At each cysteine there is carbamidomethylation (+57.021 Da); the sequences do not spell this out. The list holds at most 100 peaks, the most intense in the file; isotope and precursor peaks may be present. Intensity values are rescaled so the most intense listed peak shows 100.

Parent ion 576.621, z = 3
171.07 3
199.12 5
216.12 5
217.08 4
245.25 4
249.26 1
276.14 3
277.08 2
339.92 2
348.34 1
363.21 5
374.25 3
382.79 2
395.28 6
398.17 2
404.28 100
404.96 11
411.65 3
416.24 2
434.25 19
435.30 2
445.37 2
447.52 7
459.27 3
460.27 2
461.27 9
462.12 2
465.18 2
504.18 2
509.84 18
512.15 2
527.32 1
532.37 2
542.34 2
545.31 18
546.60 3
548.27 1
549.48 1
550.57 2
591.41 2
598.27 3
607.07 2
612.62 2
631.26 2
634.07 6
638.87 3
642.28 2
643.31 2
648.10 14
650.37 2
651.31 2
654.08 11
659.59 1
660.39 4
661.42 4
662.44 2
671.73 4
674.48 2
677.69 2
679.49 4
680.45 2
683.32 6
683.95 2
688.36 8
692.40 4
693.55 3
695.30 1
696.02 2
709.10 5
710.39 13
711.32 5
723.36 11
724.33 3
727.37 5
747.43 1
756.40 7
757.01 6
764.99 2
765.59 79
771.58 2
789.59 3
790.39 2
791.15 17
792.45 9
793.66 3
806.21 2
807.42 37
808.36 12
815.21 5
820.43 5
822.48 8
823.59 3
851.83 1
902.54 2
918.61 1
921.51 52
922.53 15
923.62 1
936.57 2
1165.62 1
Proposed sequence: VVIDHDLEPFEASKE
Assignment confidence: 0.99
Calculated monoisotopic mass: 1726.8414 Da
Explained intensity: 65%
Bonds covered: 9 of 14
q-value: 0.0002
Protein: Fatty acid synthase subunit alpha (fas2, Q10289)
Protein positions: 1082-1096
Organism: Schizosaccharomyces pombe
Order not fixed by the main ion series: I3-D6, F10-E11
Assignments: 199.12 = b_2+; 276.14 = y_2+; 363.21 = y_3+; 404.28 = y_7++; 434.25 = y_4+; 435.30 = y_4+ isotope; 461.27 = b_8++; 509.84 = b_9++; 545.31 = y_5-H2O+; 648.10 = b_11++; 679.49 = b_6+; 680.45 = b_6+ isotope; 683.32 = b_12++; 692.40 = y_6-H2O+; 710.39 = y_6+; 711.32 = y_6+ isotope; 765.59 = y_13++; 791.15 = b_14++; 792.45 = b_7+; 807.42 = y_7+; 808.36 = y_7+ isotope; 921.51 = b_8+; 922.53 = b_8+ isotope

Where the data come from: Derived from Schizosaccharomyces pombe OY26. Cells lysed in RIPA with protease inhibitors, short in-gel run on 4-12% Bis-Tris gel, reduction/alkylation, in-gel digestion (AspN or GluC, 16 h), C18 StageTip desalting; nanoLC C18 110 min gradient, Orbitrap Elite, top-20 CID in ion trap. The sample: strain: oy26; material: whole cell lysate; extract: in-gel digest with GluC. The enzyme used for digestion was Glu-C. Instrument used: LTQ Orbitrap Elite. Fragmentation used: CID. Fragment m/z values are accurate only to about 0.5.